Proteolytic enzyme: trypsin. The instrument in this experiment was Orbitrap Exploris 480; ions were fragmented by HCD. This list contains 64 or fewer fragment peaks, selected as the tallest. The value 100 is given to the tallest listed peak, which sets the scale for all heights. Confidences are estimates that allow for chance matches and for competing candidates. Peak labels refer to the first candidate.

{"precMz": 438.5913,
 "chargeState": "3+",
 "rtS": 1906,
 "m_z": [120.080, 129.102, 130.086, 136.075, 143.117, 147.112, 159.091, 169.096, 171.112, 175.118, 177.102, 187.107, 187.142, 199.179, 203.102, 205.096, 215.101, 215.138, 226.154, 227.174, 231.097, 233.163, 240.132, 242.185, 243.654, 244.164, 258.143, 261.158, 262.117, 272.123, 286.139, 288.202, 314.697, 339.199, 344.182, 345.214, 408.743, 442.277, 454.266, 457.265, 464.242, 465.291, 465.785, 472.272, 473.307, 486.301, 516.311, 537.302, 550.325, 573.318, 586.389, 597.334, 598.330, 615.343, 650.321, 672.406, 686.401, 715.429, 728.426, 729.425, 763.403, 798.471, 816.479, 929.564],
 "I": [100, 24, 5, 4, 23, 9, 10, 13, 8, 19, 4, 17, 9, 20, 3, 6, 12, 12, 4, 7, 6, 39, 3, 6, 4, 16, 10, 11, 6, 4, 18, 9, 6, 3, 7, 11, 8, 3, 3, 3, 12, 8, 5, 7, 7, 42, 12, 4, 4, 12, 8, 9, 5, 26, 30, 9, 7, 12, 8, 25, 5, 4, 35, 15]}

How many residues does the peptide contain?
Number of residues: 12.

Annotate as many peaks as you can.
129.102 -> y1-18 | 130.086 -> y1-17 | 147.112 -> y1 | 187.107 -> a2 | 215.101 -> b2 | 226.154 -> y2-18 | 244.164 -> y2 | 272.123 -> b3 | 286.139 -> internal DGI | 344.182 -> internal ITE | 345.214 -> y3 | 408.743 -> y7^2 | 457.265 -> internal IITE | 472.272 -> internal TEIK | 473.307 -> y4 | 586.389 -> y5 | 715.429 -> y6 | 798.471 -> y7-18 | 816.479 -> y7 | 929.564 -> y8

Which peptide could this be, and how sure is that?
1) VDGIITEIKTPK: very strong

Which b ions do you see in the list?
b2 and b3.